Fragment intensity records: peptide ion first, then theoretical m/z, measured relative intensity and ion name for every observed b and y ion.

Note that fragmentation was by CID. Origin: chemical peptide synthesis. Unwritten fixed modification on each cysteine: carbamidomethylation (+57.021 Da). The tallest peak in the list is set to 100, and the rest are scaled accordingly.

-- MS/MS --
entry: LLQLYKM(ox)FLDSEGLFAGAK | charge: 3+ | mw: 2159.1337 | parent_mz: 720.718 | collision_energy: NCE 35
m/z (Th)  abundance %  Ion
218.15  1  y2
227.18  2  b2
247.14  1  y5^2+
275.17  7  y3
332.19  1  y7^2+
346.21  9  y4
355.23  7  b3
380.24  1  b6^2+
396.72  1  y8^2+
440.23  3  y9^2+
453.76  4  b7^2+
468.32  4  b4
493.28  30  y5
497.75  4  y10^2+
527.29  18  b8^2+
554.29  4  y11^2+
583.84  46  b9^2+
606.36  19  y6
627.82  6  y12^2+
631.38  17  b5
641.35  45  b10^2+
663.38  100  y7
684.87  35  b11^2+
701.34  10  y13^2+
749.39  47  b12^2+
759.48  4  b6
765.39  6  y14^2+
777.90  34  b13^2+
792.43  21  y8
834.44  31  b14^2+
846.92  13  y15^2+
879.46  26  y9
903.46  22  y16^2+
906.51  5  b7
907.97  9  b15^2+
972.00  15  b17^2+
994.48  61  y10
1024.03  3  y18^2+
1053.58  14  b8
1107.57  4  y11
1166.66  10  b9
1254.64  1  y12
1281.69  6  b10
1368.72  1  b11
1497.77  1  b12
1529.77  1  y14
1554.79  1  b13

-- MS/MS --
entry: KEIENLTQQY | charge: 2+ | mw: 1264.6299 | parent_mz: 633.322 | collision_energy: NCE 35
m/z (Th)  abundance %  Ion
182.08  1  y1
258.14  2  b2
307.66  1  b5^2+
310.14  24  y2
364.20  1  b6^2+
371.23  12  b3
414.73  2  b7^2+
438.20  12  y3
478.76  10  b8^2+
500.27  15  b4
539.25  38  y4
542.79  100  b9^2+
614.31  11  b5
652.33  10  y5
727.40  54  b6
766.37  12  y6
828.45  36  b7
895.42  10  y7
956.50  55  b8
1008.50  2  y8
1084.56  17  b9
1137.54  1  y9

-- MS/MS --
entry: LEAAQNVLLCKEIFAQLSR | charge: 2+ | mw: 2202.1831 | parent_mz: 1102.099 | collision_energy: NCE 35
m/z (Th)  abundance %  Ion
314.17  1  b3
375.24  4  y3
385.21  4  b4
503.29  7  y4
513.27  3  b5
546.31  1  y9^2+
574.33  16  y5
626.33  1  y10^2+
627.31  3  b6
682.87  4  y11^2+
685.36  1  b12^2+
721.40  36  y6
726.38  7  b7
739.41  2  y12^2+
741.90  1  b13^2+
788.95  1  y13^2+
815.44  1  b14^2+
834.48  34  y7
839.46  8  b8
845.97  10  y14^2+
910.00  11  y15^2+
945.52  22  y16^2+
952.55  8  b9
963.53  42  y8
981.04  66  y17^2+
1015.04  1  b18^2+
1045.56  5  y18^2+
1091.62  24  y9
1112.58  3  b10
1240.67  4  b11
1251.65  100  y10
1364.74  84  y11
1369.71  15  b12
1477.82  100  y12
1482.80  15  b13
1576.89  20  y13
1629.87  6  b14
1690.93  17  y14
1700.90  5  b15
1818.99  3  y15
1828.96  4  b16
1942.05  2  b17

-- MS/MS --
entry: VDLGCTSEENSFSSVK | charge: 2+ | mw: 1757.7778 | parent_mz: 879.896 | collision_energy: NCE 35
m/z (Th)  abundance %  Ion
246.18  1  y2
328.19  3  b3
333.21  8  y3
385.21  6  b4
420.25  23  y4
449.22  1  y8^2+
545.24  11  b5
557.26  1  y10^2+
567.31  14  y5
607.78  2  y11^2+
646.29  9  b6
654.35  22  y6
687.80  12  y12^2+
716.31  14  y13^2+
733.32  7  b7
768.39  40  y7
772.85  100  y14^2+
830.36  6  y15^2+
862.36  34  b8
897.43  50  y8
991.40  14  b9
1026.47  49  y9
1105.45  8  b10
1113.51  92  y10
1192.48  6  b11
1214.55  85  y11
1339.55  9  b12
1374.58  23  y12
1426.58  4  b13
1431.61  30  y13
1513.61  3  b14
1544.69  2  y14
1612.68  6  b15
1659.72  1  y15

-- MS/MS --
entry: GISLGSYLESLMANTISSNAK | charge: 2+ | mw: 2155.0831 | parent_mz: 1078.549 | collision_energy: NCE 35
m/z (Th)  abundance %  Ion
332.19  2  y3
371.23  1  b4
419.22  14  y4
428.25  2  b5
506.26  36  y5
515.28  1  b6
618.82  2  y12^2+
619.34  16  y6
678.35  4  b7
720.39  19  y7
739.88  2  y14^2+
791.43  12  b8
834.43  47  y8
893.44  4  y17^2+
905.47  74  y9
920.47  18  b9
993.50  13  y19^2+
1007.50  15  b10
1036.51  100  y10
1120.59  23  b11
1149.59  26  y11
1236.63  43  y12
1251.63  31  b12
1322.67  20  b13
1365.67  36  y13
1436.71  11  b14
1478.75  23  y14
1537.76  9  b15
1641.82  11  y15
1650.84  13  b16
1728.85  7  y16
1737.87  9  b17
1785.87  9  y17
1824.90  4  b18
1898.95  1  y18
1938.95  4  b19

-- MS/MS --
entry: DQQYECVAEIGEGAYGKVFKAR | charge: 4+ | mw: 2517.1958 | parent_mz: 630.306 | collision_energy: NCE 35
m/z (Th)  abundance %  Ion
207.47  1  y5^3+
244.09  15  b2
246.16  1  y2
250.17  1  y6^3+
261.16  1  y4^2+
269.17  1  y7^3+
310.70  1  y5^2+
347.21  1  y9^3+
366.21  1  y10^3+
372.15  9  b3
374.25  2  y3
403.26  2  y7^2+
409.23  1  y11^3+
428.23  2  y12^3+
465.93  7  y13^3+
484.79  4  y8^2+
508.94  4  y14^3+
520.31  4  y9^2+
521.32  3  y4
532.62  13  y15^3+
535.21  8  b4
548.82  19  y10^2+
565.65  12  y16^3+
613.34  21  y11^2+
618.99  26  y17^3+
620.39  2  y5
641.85  40  y12^2+
662.00  21  y18^3+
664.26  6  b5
698.39  36  y13^2+
716.36  100  y19^3+
748.48  2  y6
759.04  88  y20^3+
762.91  38  y14^2+
782.04  1  b21^3+
798.43  44  y15^2+
801.73  2  y21^3+
805.50  13  y7
824.29  7  b6
847.96  8  y16^2+
923.36  3  b7
927.98  10  y17^2+
949.91  1  b17^2+
968.57  1  y8
992.50  4  y18^2+
994.39  3  b8
999.45  1  b18^2+
1039.60  1  y9
1074.03  1  y19^2+
1096.63  1  y10
1123.44  7  b9
1137.03  1  b20^2+
1225.67  1  y11
1236.52  1  b10
1293.54  1  b11
1395.77  1  y13